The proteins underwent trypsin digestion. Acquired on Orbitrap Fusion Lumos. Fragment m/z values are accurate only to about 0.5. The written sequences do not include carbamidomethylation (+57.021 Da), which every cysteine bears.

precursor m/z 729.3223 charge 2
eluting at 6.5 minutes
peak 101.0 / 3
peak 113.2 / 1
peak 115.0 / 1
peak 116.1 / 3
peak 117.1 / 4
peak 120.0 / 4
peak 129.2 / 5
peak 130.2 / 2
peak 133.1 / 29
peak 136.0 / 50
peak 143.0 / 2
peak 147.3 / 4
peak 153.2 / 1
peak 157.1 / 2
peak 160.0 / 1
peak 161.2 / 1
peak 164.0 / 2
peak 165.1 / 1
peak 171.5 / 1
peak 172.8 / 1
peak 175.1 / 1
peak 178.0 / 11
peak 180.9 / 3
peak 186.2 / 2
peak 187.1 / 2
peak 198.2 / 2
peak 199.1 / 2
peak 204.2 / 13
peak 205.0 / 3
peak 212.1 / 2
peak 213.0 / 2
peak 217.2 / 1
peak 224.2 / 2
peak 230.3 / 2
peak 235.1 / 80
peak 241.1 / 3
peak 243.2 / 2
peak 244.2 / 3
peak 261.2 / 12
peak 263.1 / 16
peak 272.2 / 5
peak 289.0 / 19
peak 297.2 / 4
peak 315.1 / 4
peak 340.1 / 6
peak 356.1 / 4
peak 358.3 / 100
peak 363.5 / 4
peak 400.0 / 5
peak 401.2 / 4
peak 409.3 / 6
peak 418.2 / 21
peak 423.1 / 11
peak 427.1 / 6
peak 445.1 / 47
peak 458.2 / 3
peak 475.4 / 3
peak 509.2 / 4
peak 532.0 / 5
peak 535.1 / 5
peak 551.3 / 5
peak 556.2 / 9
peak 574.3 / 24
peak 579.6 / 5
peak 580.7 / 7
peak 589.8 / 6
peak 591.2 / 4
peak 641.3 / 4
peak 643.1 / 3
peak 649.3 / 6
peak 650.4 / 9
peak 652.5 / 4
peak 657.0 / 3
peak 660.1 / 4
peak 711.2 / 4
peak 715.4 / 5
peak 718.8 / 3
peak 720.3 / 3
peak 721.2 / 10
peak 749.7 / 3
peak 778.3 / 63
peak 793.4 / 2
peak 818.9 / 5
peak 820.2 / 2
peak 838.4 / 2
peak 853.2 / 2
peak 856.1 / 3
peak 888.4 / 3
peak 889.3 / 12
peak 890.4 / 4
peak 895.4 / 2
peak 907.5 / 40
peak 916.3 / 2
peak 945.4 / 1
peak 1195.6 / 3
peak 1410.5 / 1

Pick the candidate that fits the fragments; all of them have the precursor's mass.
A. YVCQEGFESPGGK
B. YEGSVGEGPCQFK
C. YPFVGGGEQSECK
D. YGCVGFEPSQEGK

Answer: A
Matched b and y ions by option: 13 for A, 1 for B, 2 for C and 2 for D.

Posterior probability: 99%
Interpreted peaks: 120.0 = imm. F, 129.2 = y1-18, 147.3 = y1, 186.2 = y2-18, 187.1 = y2-17, 204.2 = y2, 235.1 = a2, 244.2 = y3-17, 261.2 = y3, 263.1 = b2, 340.1 = y4-18, 358.3 = y4, 423.1 = b3, 445.1 = y5, 551.3 = b4, 556.2 = y6-18, 574.3 = y6, 721.2 = y7, 778.3 = y8, 889.3 = y9-18, 907.5 = y9, 1195.6 = y11